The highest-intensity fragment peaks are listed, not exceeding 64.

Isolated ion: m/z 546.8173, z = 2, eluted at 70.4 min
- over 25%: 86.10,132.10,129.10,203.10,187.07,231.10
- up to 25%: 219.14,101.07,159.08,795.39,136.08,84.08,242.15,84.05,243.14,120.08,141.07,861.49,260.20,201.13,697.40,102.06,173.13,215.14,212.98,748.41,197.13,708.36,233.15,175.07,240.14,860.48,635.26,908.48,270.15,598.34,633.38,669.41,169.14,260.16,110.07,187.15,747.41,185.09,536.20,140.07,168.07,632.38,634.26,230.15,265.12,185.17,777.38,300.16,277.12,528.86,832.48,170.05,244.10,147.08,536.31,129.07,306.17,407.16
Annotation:
ion	m/z
imm E-H2O	84.05
imm K-NH3	84.08
imm L/I	86.10
imm E	102.06
y1	132.10
y2-H2O	201.13
a2	203.10
y2	219.14
b2	231.10
y3	306.17
Plausible peptides: {"TETKITISSL": "almost certain, 99%"}
Mods: none | Calculated mass: 1091.6074 Da | Explained intensity: 40% | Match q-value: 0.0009 | Observed mass: 1091.620 Da | Order not fixed by the main ion series: T1-E2, T3-I7
Probable co-eluting peptide: GELSGDFEKL, 2+, precursor 547.78. Ions: b2 187.07, y2 260.20, b3 300.16, y4 536.31, y6 708.36, y7 795.39, y8 908.48

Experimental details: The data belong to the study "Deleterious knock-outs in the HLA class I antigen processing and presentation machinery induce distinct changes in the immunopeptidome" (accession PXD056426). The analysed material came from Homo sapiens. Sample conditions: strain: HAP1; material: cultured cells; extract: HLA class I immunopeptides (W6/32 immunoprecipitation). Protease treatment was omitted before the peptides were measured. Fragmentation was carried out by HCD, with Q Exactive HF as the instrument.